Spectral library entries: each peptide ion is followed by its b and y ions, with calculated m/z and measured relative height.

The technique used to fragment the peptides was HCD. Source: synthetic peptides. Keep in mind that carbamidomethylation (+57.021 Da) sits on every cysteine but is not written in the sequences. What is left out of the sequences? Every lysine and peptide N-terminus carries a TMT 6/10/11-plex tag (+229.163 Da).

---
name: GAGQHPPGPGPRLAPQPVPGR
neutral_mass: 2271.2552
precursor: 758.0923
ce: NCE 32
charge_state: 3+
x: [543.31, 796.95, 680.37, 175.12, 329.19, 874.47, 1049.58, 750.43, 340.69, 972.54, 865.48, 748.43, 287.19, 415.25, 821.46, 525.31, 934.55, 358.23, 958.02, 653.37, 761.93, 923.01, 389.21, 669.87, 671.39, 993.54, 466.25, 699.90, 929.51, 931.49, 594.35, 777.42, 1028.55, 810.45, 1338.72, 1495.85, 232.14, 622.86, 1592.90, 327.19, 428.26, 437.74]
int: [100, 97, 89, 45, 45, 38, 26, 25, 24, 23, 22, 21, 17, 17, 17, 16, 15, 14, 14, 13, 11, 9, 8, 8, 8, 8, 7, 5, 5, 5, 4, 4, 4, 3, 3, 3, 2, 2, 2, 1, 1, 1]
assignment: ["b4", "y16++", "b5", "y1", "y3", "b7", "b20++", "y7", "b5++", "b18++", "y17++", "y15++", "b1", "b3", "y8", "y5", "y9", "b2", "y19++", "y6", "b14++", "b17++", "b6++", "b12++", "y13++", "y20++", "b8++", "y14++", "y18++", "b8", "y11++", "b6", "b9", "b15++", "b12", "y15", "y2", "y12++", "y16", "y6++", "y4", "b7++"]

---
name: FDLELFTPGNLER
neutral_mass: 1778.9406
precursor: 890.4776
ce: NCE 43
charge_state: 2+
x: [492.27, 734.39, 175.12, 847.48, 685.36, 605.35, 377.24, 1288.69, 1046.56, 994.54, 933.48, 304.16, 417.25, 786.41, 1095.59, 1403.72, 531.29, 1175.61, 588.31]
int: [100, 81, 69, 37, 32, 26, 23, 19, 13, 12, 11, 8, 6, 6, 6, 6, 5, 5, 4]
assignment: ["b2", "b4", "y1", "b5", "y6", "b3", "b1", "y11", "y9", "b6", "y8", "y2", "y3", "y7", "b7", "y12", "y4", "y10", "y5"]

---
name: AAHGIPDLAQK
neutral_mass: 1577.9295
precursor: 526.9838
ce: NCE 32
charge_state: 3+
x: [283.67, 450.77, 679.41, 566.32, 504.33, 575.37, 446.25, 376.28, 340.21, 900.54, 255.16, 688.46, 803.48, 509.30, 372.24, 502.79, 538.31, 252.67, 301.21, 288.19, 344.73, 388.73, 891.49, 507.31]
int: [100, 80, 74, 71, 62, 60, 41, 40, 36, 36, 26, 24, 15, 13, 10, 10, 6, 3, 3, 2, 2, 2, 2, 1]
assignment: ["b4++", "y6++", "b5", "b4", "y2", "y3", "b7++", "y1", "b5++", "y6", "b3++", "y4", "y5", "b3", "b2", "b8++", "b9++", "y2++", "b1", "y3++", "y4++", "b6++", "b7", "y7++"]

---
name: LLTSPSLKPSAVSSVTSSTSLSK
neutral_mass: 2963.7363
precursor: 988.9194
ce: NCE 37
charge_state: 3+
x: [649.93, 343.25, 456.34, 376.28, 463.31, 1039.58, 557.39, 644.42, 777.49, 1666.91, 827.02, 1312.72, 1161.17, 938.54, 663.42, 914.05, 741.97, 870.54, 851.50, 764.47, 1311.75, 576.39, 1204.69, 1225.68, 1255.21, 941.59, 1012.59, 1014.11, 963.59, 828.50, 1411.78, 1138.65, 1298.84, 1057.63, 1069.13, 1151.67, 1195.18, 1482.82, 1569.85, 698.45, 741.47, 1101.14, 1112.64, 1295.24]
int: [100, 75, 51, 49, 44, 44, 42, 42, 41, 38, 34, 34, 31, 30, 28, 26, 25, 25, 24, 20, 19, 18, 17, 17, 17, 16, 16, 16, 15, 13, 13, 12, 12, 6, 6, 5, 5, 5, 5, 4, 4, 4, 3, 3]
assignment: ["b8++", "b1", "b2", "y1", "y2", "y8", "b3", "b4", "b11++", "y15", "b12++", "y11", "y19++", "y7", "y4", "b14++", "b10++", "b13++", "y6", "y5", "y22++", "y3", "y20++", "y10", "y21++", "b7", "y16++", "b16++", "b15++", "b6", "y12", "y9", "b8", "b17++", "y17++", "b19++", "b20++", "y13", "y14", "b9++", "b5", "b18++", "y18++", "b22++"]

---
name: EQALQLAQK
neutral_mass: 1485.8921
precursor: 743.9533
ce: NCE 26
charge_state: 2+
x: [912.54, 799.45, 575.37, 376.28, 1128.69, 688.46, 816.51, 983.57, 671.39, 558.31, 504.33, 359.21, 929.60, 1111.63, 1000.64]
int: [100, 87, 75, 71, 71, 70, 70, 63, 62, 50, 35, 34, 30, 30, 24]
assignment: ["b6", "b5", "y3", "y1", "y8", "y4", "y5", "b7", "b4", "b3", "y2", "b1", "y6", "b8", "y7"]